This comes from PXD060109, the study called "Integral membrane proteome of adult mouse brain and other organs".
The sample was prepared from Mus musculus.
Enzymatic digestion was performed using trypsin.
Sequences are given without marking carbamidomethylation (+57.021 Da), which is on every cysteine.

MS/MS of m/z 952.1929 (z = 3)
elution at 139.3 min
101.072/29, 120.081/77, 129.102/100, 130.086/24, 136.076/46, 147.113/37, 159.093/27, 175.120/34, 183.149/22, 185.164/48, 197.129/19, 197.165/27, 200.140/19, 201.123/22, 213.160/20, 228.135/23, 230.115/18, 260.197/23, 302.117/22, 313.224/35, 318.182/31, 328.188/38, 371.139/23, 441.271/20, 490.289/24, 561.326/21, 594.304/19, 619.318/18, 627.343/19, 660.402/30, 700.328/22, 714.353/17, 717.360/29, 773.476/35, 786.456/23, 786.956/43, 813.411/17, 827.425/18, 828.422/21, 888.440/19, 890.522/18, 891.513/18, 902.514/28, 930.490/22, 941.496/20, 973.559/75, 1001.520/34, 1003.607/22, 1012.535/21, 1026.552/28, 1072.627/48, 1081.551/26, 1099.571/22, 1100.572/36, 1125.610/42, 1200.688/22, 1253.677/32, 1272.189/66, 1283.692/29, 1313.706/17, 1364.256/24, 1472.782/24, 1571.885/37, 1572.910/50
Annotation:
ion	m/z
y1 +K	147.113
y2 +L	260.197
y8	890.522
y9 +I	1003.607
y14	1571.885
y14^2	786.456
b2 +KA	200.140
b3 +L	313.224
b8	828.422
b9 +L	941.496
b10 +A	1012.535
b11 +S	1099.571
b13 +LA	1283.692
y1-18	129.102
y1-17	130.086
b4-17^2	197.129
b11-18	1081.551
y14^2 iso1	786.956
Suggested sequence: KALPSSEDLASLAPDLDKITESLSLLK
Probability: 0.90
Modified residues: none
Elemental formula: C126H216N30O44
Mass error: -0.6 ppm
Explained intensity: 28%
Measured neutral mass: 2853.557 Da